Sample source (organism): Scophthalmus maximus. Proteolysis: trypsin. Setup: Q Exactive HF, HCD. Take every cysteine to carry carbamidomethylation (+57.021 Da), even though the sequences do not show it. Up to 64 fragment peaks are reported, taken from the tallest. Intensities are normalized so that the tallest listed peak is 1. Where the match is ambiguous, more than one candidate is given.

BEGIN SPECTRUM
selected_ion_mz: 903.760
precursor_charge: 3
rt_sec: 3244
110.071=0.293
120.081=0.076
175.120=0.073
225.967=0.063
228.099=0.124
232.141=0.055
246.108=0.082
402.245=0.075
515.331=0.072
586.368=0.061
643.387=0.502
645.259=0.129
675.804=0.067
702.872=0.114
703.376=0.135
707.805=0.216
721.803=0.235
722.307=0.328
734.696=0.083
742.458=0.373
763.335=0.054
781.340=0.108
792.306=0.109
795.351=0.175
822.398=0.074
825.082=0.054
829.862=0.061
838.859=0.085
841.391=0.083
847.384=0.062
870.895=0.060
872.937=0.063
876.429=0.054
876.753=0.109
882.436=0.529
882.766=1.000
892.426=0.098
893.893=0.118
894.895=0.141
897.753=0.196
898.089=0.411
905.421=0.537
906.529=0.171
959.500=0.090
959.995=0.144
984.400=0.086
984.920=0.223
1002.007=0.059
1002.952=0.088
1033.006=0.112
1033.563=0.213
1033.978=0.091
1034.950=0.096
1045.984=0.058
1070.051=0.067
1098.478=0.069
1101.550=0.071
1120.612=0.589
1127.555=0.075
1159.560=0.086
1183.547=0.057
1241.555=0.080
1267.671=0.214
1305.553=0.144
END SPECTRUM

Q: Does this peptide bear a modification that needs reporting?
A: Yes (oxidation on M7).

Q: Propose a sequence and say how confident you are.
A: SSAFDHM(ox)LPTSDHFSQYVGALGIGR
Reliability: very high, 99%
Could also be: none

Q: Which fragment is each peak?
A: [(175.120, "y1"), (232.141, "y2"), (402.245, "y4"), (515.331, "y5"), (586.368, "y6"), (643.387, "y7"), (742.458, "y8"), (1033.563, "y10"), (1120.612, "y11"), (1267.671, "y12"), (702.872, "y13²⁺"), (959.500, "y18²⁺"), (1033.006, "y19²⁺"), (1101.550, "y20²⁺"), (246.108, "b3"), (645.259, "b6"), (792.306, "b7"), (1305.553, "b12"), (721.803, "b13²⁺"), (795.351, "b14²⁺"), (838.859, "b15²⁺"), (984.400, "b17²⁺"), (228.099, "b3-H2O"), (841.391, "b8-CH4SO"), (829.862, "b15-H2O²⁺"), (893.893, "b16-H2O²⁺"), (882.436, "precursor-CH4SO³⁺"), (897.753, "precursor-H2O³⁺"), (898.089, "precursor-NH3³⁺"), (110.071, "H immonium"), (120.081, "F immonium"), (703.376, "y13²⁺ iso1"), (722.307, "b13²⁺ iso1"), (882.766, "precursor-CH4SO³⁺ iso1"), (959.995, "y18²⁺ iso1")]